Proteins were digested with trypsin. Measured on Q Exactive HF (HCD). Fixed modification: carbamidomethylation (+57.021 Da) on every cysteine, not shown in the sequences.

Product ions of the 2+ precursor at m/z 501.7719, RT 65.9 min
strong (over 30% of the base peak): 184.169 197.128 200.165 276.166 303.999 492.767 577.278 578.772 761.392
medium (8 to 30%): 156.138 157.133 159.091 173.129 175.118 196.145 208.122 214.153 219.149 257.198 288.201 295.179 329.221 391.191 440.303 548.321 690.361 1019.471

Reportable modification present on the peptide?
No.

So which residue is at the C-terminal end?
Residue: arginine (R).

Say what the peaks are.
175.12 is y1, 276.17 is y2, 391.19 is y3, 577.28 is y4, 690.36 is y5, 761.39 is y6, 295.18 is b3-H2O, 214.15 is a2, 492.77 is precursor-H2O++, 159.09 is immonium W

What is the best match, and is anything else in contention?
QLALWDTR
Confidence: high, 99%
Not ruled out: -

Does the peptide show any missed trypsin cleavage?
No missed sites.

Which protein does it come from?
Coronin (coro1b, A7MD67), residues 247 to 254.